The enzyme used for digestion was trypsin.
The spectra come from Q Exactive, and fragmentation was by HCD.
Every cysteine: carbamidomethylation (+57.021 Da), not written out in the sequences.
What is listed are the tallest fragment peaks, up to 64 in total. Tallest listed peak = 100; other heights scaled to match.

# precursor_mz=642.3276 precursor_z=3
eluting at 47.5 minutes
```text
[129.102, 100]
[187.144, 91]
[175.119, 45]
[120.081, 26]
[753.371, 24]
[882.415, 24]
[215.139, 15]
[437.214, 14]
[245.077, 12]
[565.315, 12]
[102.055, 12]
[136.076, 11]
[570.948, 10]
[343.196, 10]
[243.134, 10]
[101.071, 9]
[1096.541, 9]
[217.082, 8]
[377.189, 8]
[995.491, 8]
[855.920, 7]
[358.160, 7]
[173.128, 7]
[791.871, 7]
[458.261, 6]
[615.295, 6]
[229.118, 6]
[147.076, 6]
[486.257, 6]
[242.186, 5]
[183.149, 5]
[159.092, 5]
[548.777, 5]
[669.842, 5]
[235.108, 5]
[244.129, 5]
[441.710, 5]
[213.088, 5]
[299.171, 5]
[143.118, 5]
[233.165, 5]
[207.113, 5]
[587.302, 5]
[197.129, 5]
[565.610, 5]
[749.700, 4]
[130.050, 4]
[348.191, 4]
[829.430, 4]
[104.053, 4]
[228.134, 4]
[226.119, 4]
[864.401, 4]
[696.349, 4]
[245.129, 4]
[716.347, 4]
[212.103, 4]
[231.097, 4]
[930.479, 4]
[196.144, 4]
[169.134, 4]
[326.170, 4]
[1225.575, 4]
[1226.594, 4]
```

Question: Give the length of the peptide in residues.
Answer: A total of 16 residues.

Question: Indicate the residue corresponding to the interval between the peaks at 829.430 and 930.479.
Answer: Spacing 101.049 -> threonine (T), residue mass 101.048.

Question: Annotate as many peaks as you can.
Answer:
- 175.119: y1
- 437.214: y3
- 565.315: y4
- 696.349: y5
- 753.371: y6
- 377.189: y6^2
- 882.415: y7
- 441.710: y7^2
- 995.491: y8
- 1096.541: y9
- 548.777: y9^2
- 1225.575: y10
- 669.842: y11^2
- 791.871: y13^2
- 855.920: y14^2
- 570.948: y14^3
- 215.139: b2
- 458.261: b4
- 587.302: b5
- 829.430: b7
- 930.479: b8
- 864.401: y7-H2O
- 197.129: b2-H2O
- 187.144: a2
- 213.088: int. ET-H2O
- 217.082: int. DE-CO
- 231.097: int. ET
- 242.186: int. LK
- 243.134: int. EL
- 244.129: int. KD
- 245.077: int. DE
- 358.160: int. DEL
- 486.257: int. LKDE
- 102.055: imm(E)
- 104.053: imm(M)
- 120.081: imm(F)

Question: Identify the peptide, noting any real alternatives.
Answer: {"TLKDELETIEGMKFDR": 0.99}